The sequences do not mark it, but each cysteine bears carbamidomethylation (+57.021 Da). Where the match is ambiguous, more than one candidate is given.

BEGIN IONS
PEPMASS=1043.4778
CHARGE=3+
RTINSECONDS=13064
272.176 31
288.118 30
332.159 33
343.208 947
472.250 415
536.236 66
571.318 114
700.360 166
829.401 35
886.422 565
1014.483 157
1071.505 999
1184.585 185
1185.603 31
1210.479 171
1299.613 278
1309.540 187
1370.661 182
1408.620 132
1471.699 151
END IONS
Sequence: WLQDTYDCEVVTFTADLGQGEEVEPAR
ID confidence: uncertain
Alternative assignments: WLQDTYNCEVVTFTADLGQGEEVEPAR isolated at M+1 (outside chance)
The evidence is split between these peptides.
Peak labels (best match): 272.18 is a2 | 288.12 is int TAD | 343.21 is y3 | 472.25 is y4 | 571.32 is y5 | 700.36 is y6 | 829.40 is y7 | 886.42 is y8 | 1014.48 is y9 | 1071.51 is y10 | 1184.59 is y11 | 1299.61 is y12 | 1370.66 is y13 | 1471.70 is y14

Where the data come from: This one is from Pseudomonas putida KT2440. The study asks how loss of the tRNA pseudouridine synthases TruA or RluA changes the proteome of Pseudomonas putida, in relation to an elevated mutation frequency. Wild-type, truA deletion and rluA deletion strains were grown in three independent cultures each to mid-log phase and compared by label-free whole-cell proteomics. Recorded for this sample: strain: PaW85 (KT2440 isogenic); material: whole cells; genotype: wild type; medium: M9 glucose + casamino acids; time: mid-log phase. Proteins were proteolysed with trypsin. Instrument used: LTQ Orbitrap XL.